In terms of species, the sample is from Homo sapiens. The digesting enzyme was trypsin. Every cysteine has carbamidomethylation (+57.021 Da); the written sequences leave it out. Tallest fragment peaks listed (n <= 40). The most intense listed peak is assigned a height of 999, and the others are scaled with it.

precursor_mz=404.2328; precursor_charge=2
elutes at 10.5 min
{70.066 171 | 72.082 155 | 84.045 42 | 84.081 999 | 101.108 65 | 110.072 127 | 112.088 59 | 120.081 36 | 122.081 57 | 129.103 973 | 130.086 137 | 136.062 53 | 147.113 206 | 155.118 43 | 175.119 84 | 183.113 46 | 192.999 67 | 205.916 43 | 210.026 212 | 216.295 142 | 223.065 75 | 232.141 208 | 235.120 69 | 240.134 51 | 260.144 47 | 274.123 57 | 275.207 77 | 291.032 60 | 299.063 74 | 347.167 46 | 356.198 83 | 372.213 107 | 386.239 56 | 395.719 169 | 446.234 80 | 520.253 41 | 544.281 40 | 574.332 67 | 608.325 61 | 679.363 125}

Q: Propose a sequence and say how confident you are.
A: KAMAMKK - confident, 99%

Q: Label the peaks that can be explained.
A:
m/z 84.081: imm. K-NH3
m/z 101.108: a1
m/z 129.103: y1-H2O
m/z 130.086: y1-NH3
m/z 147.113: y1
m/z 183.113: b2-NH3
m/z 275.207: y2
m/z 395.719: prec-NH3++
m/z 608.325: y5
m/z 679.363: y6